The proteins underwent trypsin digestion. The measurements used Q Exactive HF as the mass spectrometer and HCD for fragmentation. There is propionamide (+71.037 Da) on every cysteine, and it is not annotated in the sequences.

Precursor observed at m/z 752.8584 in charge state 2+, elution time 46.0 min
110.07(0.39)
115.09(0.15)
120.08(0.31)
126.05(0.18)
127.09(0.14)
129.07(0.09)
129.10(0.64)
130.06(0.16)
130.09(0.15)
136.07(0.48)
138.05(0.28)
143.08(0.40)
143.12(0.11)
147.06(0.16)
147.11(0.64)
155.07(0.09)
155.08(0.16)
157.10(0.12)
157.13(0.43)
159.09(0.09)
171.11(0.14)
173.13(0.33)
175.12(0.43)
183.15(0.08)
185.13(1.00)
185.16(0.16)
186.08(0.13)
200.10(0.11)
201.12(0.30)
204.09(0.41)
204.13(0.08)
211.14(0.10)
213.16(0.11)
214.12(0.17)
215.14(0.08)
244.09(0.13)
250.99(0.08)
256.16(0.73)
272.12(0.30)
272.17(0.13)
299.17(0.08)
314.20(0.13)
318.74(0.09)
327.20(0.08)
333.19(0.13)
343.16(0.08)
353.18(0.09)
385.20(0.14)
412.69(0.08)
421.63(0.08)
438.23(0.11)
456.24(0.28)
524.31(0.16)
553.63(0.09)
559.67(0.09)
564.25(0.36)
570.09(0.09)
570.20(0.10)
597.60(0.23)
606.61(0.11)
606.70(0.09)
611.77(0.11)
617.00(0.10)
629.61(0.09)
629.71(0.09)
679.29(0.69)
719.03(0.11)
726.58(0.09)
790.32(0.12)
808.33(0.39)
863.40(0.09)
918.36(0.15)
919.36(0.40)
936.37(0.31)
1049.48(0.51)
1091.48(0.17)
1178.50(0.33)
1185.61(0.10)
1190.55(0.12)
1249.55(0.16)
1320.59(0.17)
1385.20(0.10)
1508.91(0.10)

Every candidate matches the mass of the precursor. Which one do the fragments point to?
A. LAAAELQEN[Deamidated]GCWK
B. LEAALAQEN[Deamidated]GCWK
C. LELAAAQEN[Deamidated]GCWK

Choice A (LAAAELQEN[Deamidated]GCWK). Match counts for b and y ions: 14 for A, 7 for B and 6 for C.

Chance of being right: 0.99
Matched peaks: 147.11 (y1+), 333.19 (y2+), 564.25 (y4+), 679.29 (y5+), 808.33 (y6+), 936.37 (y7+), 1049.48 (y8+), 1178.50 (y9+), 1249.55 (y10+), 1320.59 (y11+), 185.13 (b2+), 256.16 (b3+), 327.20 (b4+), 456.24 (b5+), 129.10 (y1-H2O+), 130.09 (y1-NH3+), 790.32 (y6-H2O+), 918.36 (y7-H2O+), 919.36 (y7-NH3+), 438.23 (b5-H2O+), 157.13 (a2+), 115.09 (int(AA-CO)), 143.08 (int(AA)), 214.12 (int(AAA)), 272.12 (int(AAE)), 343.16 (int(AAAE)), 385.20 (int(AAEL)), 159.09 (imm(W))